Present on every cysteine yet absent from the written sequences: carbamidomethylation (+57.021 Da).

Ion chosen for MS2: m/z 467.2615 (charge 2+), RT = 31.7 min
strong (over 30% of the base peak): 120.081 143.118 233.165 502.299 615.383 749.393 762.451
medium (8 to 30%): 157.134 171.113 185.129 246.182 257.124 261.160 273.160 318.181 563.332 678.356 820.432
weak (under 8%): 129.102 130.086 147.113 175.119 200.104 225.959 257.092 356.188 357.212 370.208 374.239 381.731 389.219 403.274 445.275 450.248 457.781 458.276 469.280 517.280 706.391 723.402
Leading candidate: LAADIFQR
Reliability: 99%
Also possible: none close
Modified residues: none; Molecular formula: C42H68N12O12; Calculated monoisotopic mass: 932.5080 Da; Error: +0.5 ppm; Matched intensity: 29%; Bond coverage: 6 of 7; Stretches of unproven order: F6-Q7
Marked peaks: Imm-F 120.081; y6 749.393; y7 820.432; a2 157.134; b2 185.129; y5 678.356; y4 563.332; y3 450.248; y1 175.119; internal IFQ 389.219
Likely also present: GIFIGAQVK (2+), giving y1 147.113; b2 171.113; y2 246.182; b3 318.181; y3 374.239; y4 445.275; y5 502.299; y6 615.383; y7 762.451

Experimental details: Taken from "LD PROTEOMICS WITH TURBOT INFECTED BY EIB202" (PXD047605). The sample was obtained from Scophthalmus maximus. Liver homogenised in sucrose buffer, lipid droplets purified by ultracentrifugation and washing, proteins extracted; 4D label-free LC-MS/MS on Q Exactive HF. Conditions of this sample: material: liver lipid droplets; time: 48 hours post-injection; treatment: PBS injection (control). Digestion: trypsin. MS instrument: Q Exactive HF | fragmentation: HCD.